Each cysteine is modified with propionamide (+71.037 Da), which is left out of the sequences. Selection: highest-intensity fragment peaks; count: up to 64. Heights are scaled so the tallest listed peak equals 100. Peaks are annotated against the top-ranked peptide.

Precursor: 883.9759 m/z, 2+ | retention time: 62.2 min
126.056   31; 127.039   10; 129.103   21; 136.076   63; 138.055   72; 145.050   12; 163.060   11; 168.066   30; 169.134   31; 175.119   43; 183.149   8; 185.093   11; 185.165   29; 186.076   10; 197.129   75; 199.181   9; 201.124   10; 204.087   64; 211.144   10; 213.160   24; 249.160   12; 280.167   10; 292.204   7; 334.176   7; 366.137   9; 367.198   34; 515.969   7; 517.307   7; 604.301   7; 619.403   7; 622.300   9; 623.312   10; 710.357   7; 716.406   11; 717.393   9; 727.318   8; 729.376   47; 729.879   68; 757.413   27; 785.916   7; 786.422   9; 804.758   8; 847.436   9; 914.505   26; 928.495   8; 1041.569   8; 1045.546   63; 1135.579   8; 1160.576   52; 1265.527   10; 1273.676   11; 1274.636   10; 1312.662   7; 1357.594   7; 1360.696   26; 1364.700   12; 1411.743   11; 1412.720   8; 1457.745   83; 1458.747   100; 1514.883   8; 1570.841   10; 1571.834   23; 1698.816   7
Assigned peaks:
  175.119 y1+ +R
  517.307 y5+
  716.406 y7+ +QA
  1045.546 y10+ +PTM
  1160.576 y11+ +S[+27.9949]
  1360.696 y13+ +SL
  1457.745 y14+ +P
  729.376 y14++
  1570.841 y15+ +L
  785.916 y15++
  197.129 b2+ +VP
  292.204 b3-H2O+
  169.134 a2+
  729.879 y14++ isotope
  786.422 y15++ isotope
  1458.747 y14+ isotope
Best hit: VPLPSLS[+27.9949]PTMQAGTIAR
How sure: 90%
Close rivals: none in contention
Calculated mass: 1765.9397 Da
Mass error: -1.4 ppm
Share of listed intensity explained: 45%
Bond coverage: 8 of 16
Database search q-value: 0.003
Taxon: Homo sapiens

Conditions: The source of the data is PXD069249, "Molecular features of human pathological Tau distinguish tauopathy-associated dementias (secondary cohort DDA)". The sample was taken from Homo sapiens. Conditions of this sample: material: brain tissue, Brodmann area 39; extract: sarkosyl-insoluble fraction; clinical group: progressive supranuclear palsy. Proteolytic enzyme: trypsin. Mass spectrometer: Q Exactive HF. Fragmentation method: HCD.